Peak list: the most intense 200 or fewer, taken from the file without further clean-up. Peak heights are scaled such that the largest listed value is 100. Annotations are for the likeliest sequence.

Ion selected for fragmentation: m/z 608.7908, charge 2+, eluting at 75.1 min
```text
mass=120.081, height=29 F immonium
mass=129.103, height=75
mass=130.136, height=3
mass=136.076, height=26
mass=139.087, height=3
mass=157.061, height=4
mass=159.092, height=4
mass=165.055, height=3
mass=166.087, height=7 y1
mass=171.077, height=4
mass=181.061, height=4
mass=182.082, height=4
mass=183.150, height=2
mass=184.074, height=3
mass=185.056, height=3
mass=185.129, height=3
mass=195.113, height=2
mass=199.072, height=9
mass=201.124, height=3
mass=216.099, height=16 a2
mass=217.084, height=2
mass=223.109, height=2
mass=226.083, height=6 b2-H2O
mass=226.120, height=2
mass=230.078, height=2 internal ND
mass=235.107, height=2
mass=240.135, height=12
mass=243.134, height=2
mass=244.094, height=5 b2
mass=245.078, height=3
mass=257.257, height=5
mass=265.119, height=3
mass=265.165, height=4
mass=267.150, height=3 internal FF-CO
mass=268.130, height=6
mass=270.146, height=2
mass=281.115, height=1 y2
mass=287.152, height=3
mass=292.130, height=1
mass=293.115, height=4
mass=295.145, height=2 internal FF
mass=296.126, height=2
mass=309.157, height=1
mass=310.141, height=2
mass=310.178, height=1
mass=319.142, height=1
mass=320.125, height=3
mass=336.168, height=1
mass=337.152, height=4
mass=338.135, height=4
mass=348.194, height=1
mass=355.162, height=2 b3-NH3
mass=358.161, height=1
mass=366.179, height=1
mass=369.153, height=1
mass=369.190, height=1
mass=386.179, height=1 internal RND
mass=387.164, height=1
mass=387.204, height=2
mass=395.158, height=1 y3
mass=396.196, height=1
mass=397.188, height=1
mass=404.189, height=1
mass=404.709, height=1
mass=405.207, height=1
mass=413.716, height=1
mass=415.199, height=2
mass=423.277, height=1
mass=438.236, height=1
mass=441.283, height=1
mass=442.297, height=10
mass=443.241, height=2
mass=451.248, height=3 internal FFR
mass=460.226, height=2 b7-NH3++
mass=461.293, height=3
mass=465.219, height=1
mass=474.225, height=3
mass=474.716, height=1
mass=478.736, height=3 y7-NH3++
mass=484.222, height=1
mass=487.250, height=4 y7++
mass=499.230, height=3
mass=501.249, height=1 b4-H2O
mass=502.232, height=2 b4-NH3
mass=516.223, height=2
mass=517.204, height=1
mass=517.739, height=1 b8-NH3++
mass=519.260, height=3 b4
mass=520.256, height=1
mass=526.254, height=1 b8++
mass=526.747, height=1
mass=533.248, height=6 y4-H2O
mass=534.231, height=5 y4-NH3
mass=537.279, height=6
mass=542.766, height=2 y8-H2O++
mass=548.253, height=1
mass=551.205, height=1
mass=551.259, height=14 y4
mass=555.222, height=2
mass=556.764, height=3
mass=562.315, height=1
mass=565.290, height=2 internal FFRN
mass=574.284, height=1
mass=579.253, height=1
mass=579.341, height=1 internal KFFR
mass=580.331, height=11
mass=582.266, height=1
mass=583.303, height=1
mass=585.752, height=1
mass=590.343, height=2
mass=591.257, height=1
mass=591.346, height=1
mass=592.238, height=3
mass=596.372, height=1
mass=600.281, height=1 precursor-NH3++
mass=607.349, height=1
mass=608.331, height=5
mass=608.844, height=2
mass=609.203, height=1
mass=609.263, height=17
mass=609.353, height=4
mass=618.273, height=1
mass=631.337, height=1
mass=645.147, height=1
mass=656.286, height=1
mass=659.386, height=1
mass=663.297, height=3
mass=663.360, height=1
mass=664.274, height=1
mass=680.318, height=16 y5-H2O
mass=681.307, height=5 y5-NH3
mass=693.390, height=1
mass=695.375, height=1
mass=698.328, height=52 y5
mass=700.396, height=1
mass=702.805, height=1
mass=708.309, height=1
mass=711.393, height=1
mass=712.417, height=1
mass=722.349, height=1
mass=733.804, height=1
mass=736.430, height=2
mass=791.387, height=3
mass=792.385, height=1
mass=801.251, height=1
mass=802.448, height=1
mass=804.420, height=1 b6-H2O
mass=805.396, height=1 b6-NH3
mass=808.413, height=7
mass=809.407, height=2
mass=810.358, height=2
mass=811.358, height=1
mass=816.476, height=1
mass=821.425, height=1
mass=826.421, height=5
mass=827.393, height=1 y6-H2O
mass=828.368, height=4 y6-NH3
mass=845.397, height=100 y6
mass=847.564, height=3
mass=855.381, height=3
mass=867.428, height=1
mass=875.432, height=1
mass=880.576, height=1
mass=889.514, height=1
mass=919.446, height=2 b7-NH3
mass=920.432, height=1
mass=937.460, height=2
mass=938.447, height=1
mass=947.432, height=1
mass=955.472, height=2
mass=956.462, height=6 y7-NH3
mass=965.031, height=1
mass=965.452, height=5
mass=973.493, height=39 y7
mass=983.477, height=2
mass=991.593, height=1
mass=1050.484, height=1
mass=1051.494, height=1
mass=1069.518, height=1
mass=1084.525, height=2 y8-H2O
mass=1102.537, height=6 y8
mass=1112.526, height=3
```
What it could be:
#1 NEKFFRNDF (prob. 0.98)
Monoisotopic mass: 1215.5673 Da
Precursor mass error: -0.2 ppm
Backbone bonds with an ion: 8 of 8
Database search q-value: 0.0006
Protein match: Aryl hydrocarbon receptor (AHR, P35869)
Residues: 558-566
Organism: Homo sapiens
Measured neutral mass: 1215.567 Da

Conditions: Organism(s): Homo sapiens. The sample: material: lung tumor tissue; clinical group: non-small cell lung carcinoma; extract: MHC class I immunoprecipitation (W6/32), eluted peptides. No digest: the peptides were measured without adding a protease. Instrument for these spectra: orbitrap.